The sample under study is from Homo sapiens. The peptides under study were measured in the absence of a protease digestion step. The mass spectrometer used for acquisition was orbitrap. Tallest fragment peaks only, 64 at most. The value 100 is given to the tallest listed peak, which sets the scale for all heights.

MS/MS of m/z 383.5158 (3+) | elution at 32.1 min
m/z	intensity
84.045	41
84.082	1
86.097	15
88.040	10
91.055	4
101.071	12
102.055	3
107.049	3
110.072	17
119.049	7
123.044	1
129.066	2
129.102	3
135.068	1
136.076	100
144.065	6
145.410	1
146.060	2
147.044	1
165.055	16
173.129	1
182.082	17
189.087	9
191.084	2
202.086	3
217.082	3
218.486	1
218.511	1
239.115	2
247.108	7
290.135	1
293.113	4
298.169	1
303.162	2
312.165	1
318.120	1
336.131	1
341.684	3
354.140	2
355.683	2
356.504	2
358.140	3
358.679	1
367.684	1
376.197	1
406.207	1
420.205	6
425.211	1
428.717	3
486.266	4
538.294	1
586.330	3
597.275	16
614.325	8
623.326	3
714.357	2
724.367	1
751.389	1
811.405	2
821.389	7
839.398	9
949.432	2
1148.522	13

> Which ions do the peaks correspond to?
84.045 [Imm-E-H2O] | 86.097 [Imm-L/I] | 88.040 [a1] | 101.071 [Imm-Q] | 102.055 [Imm-E] | 110.072 [Imm-H] | 136.076 [Imm-Y] | 182.082 [y1] | 189.087 [a2] | 217.082 [b2] | 239.115 [internal TH] | 290.135 [b5-H2O++] | 293.113 [y2-NH3] | 336.131 [b3-H2O] | 354.140 [b3] | 355.683 [b6++] | 420.205 [b7++] | 486.266 [internal SRIE] | 597.275 [b5] | 811.405 [a7] | 821.389 [b7-H2O] | 839.398 [b7]

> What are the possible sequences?
DTHSRIEQY, 0.99

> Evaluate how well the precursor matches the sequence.
Theoretical m/z = 383.5159, thus error = -0.2 ppm.

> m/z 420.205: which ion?
Assignment for m/z 420.205: b7++, i.e. the first 7 residues (DTHSRIE), charge 2+.